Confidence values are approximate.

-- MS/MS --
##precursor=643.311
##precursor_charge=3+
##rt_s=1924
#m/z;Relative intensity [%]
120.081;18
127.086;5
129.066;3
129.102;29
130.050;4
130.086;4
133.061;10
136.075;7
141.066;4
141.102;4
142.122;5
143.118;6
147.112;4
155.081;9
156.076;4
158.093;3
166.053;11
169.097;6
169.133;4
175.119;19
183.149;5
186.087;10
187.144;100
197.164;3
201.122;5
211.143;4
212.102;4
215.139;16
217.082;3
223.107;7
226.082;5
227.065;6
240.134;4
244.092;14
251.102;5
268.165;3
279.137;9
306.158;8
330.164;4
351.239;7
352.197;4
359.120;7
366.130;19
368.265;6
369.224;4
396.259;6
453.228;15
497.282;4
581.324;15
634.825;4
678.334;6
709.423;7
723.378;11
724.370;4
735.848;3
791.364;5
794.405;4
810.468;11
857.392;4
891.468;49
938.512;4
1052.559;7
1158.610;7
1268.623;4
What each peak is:
- y1+ +R, 175.119
- y2+ +M, 306.158
- y3+ +F, 453.228
- y4+ +K, 581.324
- y5+ +K, 709.423
- y6+ +T, 810.468
- y7+ +Q, 938.512
- y8+ +N, 1052.559
- y10+ +SE, 1268.623
- y10++, 634.825
- y11++ +S, 678.334
- y12++ +D, 735.848
- y14++ +DQ, 857.392
- b2+ +TL, 215.139
- b3+ +D, 330.164
- y1-NH3+, 158.093
- y13-NH3++, 791.364
- a2+, 187.144
- int(SE), 217.082
- int(DQ), 244.092
- int(DQD), 359.120
- imm(F), 120.081
What it could be:
- TLDQDSSENQTKKFMR 99%
Elemental formula: C79H130N24O30S | Matched intensity: 47% | Measured neutral mass: 1926.911 Da | Order not fixed by the main ion series: T1-L2, S7-E8
Likely interfering peptide: KGPLPAPEQPPR/2 at m/z 643.86, with y3+ 369.224, b4+ 396.259, y4+ 497.282, y6+ 723.378, y8+ 891.468

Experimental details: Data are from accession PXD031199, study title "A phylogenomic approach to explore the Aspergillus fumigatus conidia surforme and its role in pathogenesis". Experimental condition: material: conidial surface peptides (trypsin shaving); medium: potato dextrose agar. Protein cleavage by trypsin. Acquired on Q Exactive HF.